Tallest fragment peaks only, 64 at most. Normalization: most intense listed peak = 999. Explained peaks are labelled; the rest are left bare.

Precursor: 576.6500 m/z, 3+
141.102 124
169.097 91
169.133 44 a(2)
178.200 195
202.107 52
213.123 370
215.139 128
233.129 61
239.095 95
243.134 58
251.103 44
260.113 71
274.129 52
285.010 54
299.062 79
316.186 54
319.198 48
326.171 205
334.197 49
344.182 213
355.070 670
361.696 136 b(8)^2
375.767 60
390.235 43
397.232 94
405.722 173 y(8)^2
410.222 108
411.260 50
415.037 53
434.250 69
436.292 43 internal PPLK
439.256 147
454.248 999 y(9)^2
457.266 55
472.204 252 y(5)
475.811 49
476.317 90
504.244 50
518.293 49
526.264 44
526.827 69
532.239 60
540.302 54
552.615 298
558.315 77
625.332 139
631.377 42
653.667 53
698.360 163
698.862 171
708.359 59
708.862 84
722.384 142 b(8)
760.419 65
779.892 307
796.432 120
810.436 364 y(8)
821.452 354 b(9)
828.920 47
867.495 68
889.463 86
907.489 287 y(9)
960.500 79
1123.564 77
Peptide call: PVKGAGPDVPPLKPPSGD (60%); or another sequence or form (40%)

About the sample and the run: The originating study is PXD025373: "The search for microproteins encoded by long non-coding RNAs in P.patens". The sample under study is from Physcomitrium patens. The sample: material: gametophore; extract: endogenous peptides. Note that the peptides were measured with no protease digestion. How were the spectra acquired? On Q Exactive HF, using HCD.